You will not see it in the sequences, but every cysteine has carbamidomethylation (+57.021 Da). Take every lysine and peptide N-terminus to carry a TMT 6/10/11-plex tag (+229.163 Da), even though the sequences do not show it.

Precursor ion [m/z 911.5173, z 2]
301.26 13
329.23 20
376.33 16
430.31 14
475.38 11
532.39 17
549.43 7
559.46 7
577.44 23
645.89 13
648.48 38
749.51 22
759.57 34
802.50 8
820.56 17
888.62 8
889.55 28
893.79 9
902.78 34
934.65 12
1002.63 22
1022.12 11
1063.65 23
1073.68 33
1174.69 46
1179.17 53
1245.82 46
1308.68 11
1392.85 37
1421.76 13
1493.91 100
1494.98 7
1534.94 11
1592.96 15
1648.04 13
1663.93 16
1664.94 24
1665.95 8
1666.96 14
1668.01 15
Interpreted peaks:
301.26,a1
329.23,b1
430.31,b2
549.43,a3
559.46,b3-H2O
577.44,b3
648.48,b4
749.51,b5
759.57,y7
802.50,b6-H2O
820.56,b6
888.62,y8
902.78,parent-H2O^2+
934.65,b7
1002.63,y9
1063.65,b8
1073.68,y10
1174.69,y11
1245.82,y12
1308.68,b11
1392.85,y13
1421.76,b12
1493.91,y14
1494.98,y14 13C
1534.94,b13
1648.04,b14
Peptide: VTFATANESSALLIR, almost certain
Monoisotopic mass: 1821.0199 Da; Explained intensity: 71%; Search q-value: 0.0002; From protein: PX domain-containing protein kinase-like protein (PXK, Q7Z7A4); Species: Homo sapiens; Measured neutral mass: 1821.020 Da; Residues whose order the peaks leave open: S9-A11

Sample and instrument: The sample was taken from Homo sapiens. The enzyme used for digestion was trypsin. Instrument: Orbitrap Fusion Lumos; fragmentation: CID. Fragment tolerance: 0.5 m/z.